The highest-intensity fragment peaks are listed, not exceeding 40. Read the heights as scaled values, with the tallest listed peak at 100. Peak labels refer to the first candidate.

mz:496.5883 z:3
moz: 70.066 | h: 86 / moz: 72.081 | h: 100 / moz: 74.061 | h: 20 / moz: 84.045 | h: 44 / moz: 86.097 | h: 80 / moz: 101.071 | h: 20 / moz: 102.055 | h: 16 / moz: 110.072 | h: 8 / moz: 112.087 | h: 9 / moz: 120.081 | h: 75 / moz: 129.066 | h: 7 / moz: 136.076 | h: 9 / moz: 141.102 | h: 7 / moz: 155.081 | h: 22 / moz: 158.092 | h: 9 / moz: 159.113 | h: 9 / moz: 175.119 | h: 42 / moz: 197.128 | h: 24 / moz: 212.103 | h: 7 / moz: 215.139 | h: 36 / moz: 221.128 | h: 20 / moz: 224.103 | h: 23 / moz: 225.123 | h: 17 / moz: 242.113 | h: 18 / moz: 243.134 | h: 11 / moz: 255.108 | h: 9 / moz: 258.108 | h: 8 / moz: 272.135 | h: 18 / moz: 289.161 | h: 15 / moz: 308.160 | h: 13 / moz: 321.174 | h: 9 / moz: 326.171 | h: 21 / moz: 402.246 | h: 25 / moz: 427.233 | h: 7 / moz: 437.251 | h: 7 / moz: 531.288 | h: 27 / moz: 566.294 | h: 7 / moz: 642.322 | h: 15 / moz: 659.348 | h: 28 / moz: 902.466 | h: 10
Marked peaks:
imm. V	72.081
imm. L/I	86.097
imm. E-H2O	84.045
y1	175.119
imm. E	102.055
y1-NH3	158.092
imm. R-NH3	112.087
imm. Y	136.076
imm. H	110.072
y4	566.294
y3	437.251
Possible sequences: {"SDHVDLAALEVYR": 0.75, "QQAVMAISQELNR": 0.05, "something unlisted": 0.20}
The evidence is split between these peptides.

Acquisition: Proteolysis: trypsin. The experiment used HCD for fragmentation.